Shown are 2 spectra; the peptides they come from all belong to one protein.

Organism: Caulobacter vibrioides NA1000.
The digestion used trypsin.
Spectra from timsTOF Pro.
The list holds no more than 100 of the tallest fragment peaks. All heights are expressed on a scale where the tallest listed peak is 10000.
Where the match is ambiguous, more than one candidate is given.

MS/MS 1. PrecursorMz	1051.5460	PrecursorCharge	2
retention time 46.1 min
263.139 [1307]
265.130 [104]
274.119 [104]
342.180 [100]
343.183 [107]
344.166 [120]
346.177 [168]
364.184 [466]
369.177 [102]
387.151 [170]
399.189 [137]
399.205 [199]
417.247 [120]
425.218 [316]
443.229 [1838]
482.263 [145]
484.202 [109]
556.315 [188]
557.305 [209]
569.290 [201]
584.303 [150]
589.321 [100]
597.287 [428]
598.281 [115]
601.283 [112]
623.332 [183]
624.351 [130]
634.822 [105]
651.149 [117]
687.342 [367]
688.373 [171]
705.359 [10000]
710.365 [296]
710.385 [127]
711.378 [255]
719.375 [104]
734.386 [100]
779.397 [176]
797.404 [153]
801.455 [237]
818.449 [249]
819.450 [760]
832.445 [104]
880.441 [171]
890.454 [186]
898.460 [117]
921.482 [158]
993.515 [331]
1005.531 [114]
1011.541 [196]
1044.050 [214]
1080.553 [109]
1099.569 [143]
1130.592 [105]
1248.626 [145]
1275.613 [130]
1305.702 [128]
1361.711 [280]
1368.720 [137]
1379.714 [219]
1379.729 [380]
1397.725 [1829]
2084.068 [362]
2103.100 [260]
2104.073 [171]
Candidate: SPDSPILSTLSWIPPFTPF (0.99)
Annotation: 263.139 [y2] | 274.119 [int SW] | 342.180 [int PPF] | 346.177 [y3-H2O] | 364.184 [y3] | 387.151 [b4] | 443.229 [int PPFT] | 484.202 [b5] | 569.290 [a6] | 597.287 [b6] | 687.342 [y6-H2O] | 705.359 [y6] | 710.365 [b7] | 779.397 [b8-H2O] | 797.404 [b8] | 818.449 [y7] | 880.441 [b9-H2O] | 898.460 [b9] | 993.515 [b10-H2O] | 1011.541 [b10] | 1080.553 [b11-H2O] | 1305.702 [y11] | 1379.714 [b13-H2O] | 1397.725 [b13]

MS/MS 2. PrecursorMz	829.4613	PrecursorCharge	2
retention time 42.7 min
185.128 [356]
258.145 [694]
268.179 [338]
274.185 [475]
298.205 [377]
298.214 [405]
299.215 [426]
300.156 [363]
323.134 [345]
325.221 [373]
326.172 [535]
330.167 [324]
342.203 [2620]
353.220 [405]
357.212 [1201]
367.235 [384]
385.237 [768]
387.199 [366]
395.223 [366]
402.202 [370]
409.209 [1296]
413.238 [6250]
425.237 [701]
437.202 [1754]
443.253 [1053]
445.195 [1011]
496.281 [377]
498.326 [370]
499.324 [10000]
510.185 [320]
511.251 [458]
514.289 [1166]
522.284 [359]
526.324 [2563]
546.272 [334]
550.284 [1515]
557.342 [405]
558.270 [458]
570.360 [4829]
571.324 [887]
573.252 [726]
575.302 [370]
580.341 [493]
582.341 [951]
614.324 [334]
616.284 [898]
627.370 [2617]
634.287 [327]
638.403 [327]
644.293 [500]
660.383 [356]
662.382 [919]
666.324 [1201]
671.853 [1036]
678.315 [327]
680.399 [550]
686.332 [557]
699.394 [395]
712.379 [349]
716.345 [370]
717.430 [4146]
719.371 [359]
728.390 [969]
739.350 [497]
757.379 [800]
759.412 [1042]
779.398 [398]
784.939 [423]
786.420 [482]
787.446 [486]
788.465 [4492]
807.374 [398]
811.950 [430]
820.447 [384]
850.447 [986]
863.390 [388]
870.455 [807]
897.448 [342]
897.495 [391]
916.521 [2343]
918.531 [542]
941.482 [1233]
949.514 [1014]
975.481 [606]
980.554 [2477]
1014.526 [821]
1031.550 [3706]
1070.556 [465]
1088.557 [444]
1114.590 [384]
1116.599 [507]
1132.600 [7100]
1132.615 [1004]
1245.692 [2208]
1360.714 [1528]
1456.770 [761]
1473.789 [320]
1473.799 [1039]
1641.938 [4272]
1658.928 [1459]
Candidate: AIIDLTDQAFAPAIAK (0.99)
Annotation: 185.128 [b2] | 298.214 [b3] | 330.167 [int DLT] | 342.203 [int IID] | 353.220 [int APAI] | 385.237 [y4-NH3] | 387.199 [int AFAP] | 395.223 [b4-H2O] | 413.238 [b4] | 445.195 [int DLTD] | 498.326 [a5] | 499.324 [y5] | 526.324 [b5] | 570.360 [y6] | 627.370 [b6] | 671.853 [y13-H2O²⁺] | 717.430 [y7] | 728.390 [y14-H2O²⁺] | 784.939 [y15-H2O²⁺] | 788.465 [y8] | 820.447 [precursor-H2O²⁺] | 870.455 [b8] | 916.521 [y9] | 941.482 [b9] | 1014.526 [y10-NH3] | 1031.550 [y10] | 1070.556 [b10-H2O] | 1088.557 [b10] | 1114.590 [y11-H2O] | 1132.600 [y11] | 1245.692 [y12] | 1360.714 [y13] | 1456.770 [y14-NH3] | 1473.799 [y14]

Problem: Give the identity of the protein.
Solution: Sodium export permease protein (CCNA_03407, A0A0H3CBI4).

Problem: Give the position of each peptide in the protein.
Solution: AIIDLTDQAFAPAIAK (52-67), SPDSPILSTLSWIPPFTPF (396-414).

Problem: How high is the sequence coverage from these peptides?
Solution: 35 of 476 residues (7%).